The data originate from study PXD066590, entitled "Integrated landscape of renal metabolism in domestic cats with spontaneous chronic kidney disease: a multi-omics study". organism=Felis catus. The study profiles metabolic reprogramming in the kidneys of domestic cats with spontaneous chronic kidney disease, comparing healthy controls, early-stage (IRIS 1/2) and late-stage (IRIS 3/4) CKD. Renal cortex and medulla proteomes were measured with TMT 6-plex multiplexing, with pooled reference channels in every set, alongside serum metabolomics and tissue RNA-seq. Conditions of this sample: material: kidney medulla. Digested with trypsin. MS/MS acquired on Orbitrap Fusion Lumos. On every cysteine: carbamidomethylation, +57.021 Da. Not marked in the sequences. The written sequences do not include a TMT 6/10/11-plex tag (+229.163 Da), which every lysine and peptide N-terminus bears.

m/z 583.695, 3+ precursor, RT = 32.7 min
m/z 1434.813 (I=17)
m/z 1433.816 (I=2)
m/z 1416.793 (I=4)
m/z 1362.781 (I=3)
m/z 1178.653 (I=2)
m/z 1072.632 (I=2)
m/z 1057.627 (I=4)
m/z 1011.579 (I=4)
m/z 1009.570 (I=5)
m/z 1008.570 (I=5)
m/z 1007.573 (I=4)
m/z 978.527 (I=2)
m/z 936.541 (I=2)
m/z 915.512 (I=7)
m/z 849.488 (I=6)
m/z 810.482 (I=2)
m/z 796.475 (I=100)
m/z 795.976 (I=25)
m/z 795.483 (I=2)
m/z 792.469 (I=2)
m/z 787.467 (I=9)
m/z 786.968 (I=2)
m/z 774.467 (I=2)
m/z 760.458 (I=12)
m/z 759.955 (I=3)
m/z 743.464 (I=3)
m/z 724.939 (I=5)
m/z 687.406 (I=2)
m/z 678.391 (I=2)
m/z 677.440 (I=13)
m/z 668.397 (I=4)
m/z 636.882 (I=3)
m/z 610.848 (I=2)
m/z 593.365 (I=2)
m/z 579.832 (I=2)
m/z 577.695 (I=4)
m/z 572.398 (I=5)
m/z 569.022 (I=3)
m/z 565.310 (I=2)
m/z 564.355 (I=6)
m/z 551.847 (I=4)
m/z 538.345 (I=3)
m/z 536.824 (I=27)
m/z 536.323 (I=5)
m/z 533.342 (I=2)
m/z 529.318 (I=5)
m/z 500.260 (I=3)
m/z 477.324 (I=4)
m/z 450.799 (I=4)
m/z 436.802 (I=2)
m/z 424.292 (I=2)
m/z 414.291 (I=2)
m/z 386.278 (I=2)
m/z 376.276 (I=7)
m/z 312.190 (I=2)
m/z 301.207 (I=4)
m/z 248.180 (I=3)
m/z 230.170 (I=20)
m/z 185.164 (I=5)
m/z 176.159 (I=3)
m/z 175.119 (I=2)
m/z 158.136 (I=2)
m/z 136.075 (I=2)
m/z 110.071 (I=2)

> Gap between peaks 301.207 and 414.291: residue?
Delta = 113.084; match: leucine or isoleucine (L/I) (residue mass 113.084).

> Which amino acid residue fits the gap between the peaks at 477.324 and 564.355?
It works out to 87.031, which fits serine (S) (residue mass 87.032).

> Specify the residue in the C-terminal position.
It is lysine (K).

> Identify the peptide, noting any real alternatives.
AIKEGDLSTK
How sure: 99%
Other candidates: none

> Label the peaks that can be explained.
376.276 → y1
477.324 → y2
564.355 → y3
677.440 → y4
792.469 → y5
849.488 → y6
978.527 → y7
668.397 → y8^2+
724.939 → y9^2+
301.207 → b1
414.291 → b2
386.278 → b3^2+
450.799 → b4^2+
1072.632 → b6
536.824 → b6^2+
593.365 → b7^2+
636.882 → b8^2+
687.406 → b9^2+
577.695 → p-H2O^3+
230.170 → tag ion